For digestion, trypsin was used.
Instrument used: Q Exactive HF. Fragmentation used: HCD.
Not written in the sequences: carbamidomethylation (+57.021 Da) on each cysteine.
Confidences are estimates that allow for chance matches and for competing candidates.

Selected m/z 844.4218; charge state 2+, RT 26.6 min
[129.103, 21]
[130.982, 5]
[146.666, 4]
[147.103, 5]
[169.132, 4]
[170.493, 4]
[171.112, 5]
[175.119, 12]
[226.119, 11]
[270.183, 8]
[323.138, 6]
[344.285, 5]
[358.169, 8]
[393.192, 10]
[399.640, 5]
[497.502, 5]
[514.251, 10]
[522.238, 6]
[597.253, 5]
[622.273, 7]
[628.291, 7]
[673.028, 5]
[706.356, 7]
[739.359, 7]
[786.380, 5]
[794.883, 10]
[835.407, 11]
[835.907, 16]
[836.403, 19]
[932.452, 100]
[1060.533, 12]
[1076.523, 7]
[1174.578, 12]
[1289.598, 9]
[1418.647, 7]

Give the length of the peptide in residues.
Peptide length = 15 residues.

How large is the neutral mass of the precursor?
1686.829 Da, where the mass equals 2 times (m/z − 1.00728).

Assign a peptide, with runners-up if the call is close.
VGIEDNKPEAIESMR
Reliability: 99%

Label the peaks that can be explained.
129.103: a2+, 171.112: GI internal, 175.119: y1+, 270.183: b3+, 393.192: y3+, 514.251: b5+, 522.238: y4+, 628.291: b6+, 706.356: y6+, 739.359: b7-NH3+, 786.380: y14-NH3++, 794.883: y14++, 835.407: y7+, 835.907: prec-NH3++, 836.403: b8-NH3+, 932.452: y8+, 1060.533: y9+, 1174.578: y10+, 1289.598: y11+, 1418.647: y12+

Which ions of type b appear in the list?
b3, b5 and b6.

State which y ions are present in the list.
y1, y3, y4, y6, y7, y8, y9, y10, y11, y12 and y14.

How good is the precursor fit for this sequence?
The calculated m/z equals 844.4196; accordingly, the error equals +2.6 ppm.

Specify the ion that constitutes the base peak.
At m/z 932.452 the ion is y8+, which denotes the last 8 residues (PEAIESMR), charge 1+.